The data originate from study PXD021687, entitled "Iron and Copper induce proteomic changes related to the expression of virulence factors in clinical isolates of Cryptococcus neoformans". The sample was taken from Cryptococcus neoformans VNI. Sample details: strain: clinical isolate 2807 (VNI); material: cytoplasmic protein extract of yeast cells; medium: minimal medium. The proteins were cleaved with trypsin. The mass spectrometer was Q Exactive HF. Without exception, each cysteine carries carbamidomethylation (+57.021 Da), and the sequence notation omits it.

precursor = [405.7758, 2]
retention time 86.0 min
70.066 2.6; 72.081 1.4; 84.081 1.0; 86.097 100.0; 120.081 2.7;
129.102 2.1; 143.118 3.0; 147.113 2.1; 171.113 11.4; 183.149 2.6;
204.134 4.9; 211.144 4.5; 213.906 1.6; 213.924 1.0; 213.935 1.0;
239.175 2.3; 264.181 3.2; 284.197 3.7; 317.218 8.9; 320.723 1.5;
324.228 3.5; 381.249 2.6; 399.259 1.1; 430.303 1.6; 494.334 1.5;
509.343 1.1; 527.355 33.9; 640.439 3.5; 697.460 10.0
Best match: LGLPILGK
Est. probability: 95%
Competing matches: none found
Modified residues: none | Elemental formula: C39H71N9O9 | Calculated mass: 809.5375 Da | Cleavages seen: 7 of 7 | Source protein: Acetyl-CoA acyltransferase (CNAG_00490, J9VGX6) | Position in protein: 289-296 | Taxon: Cryptococcus neoformans | Residues whose order the peaks leave open: none
Assignments:
- immonium L/I, 86.10
- y5+, 527.36
- b2+, 171.11
- y7+, 697.46
- y3+, 317.22
- y2+, 204.13
- internal-LP, 211.14
- b3+, 284.20
- internal-LPI, 324.23
- y6+, 640.44
- y5++, 264.18
- a2+, 143.12
- internal-LP-CO, 183.15
- b4+, 381.25
- immonium P, 70.07
- y1+, 147.11
- y1-H2O+, 129.10
- y4+, 430.30
- b5+, 494.33
- y6++, 320.72
- immonium K-NH3, 84.08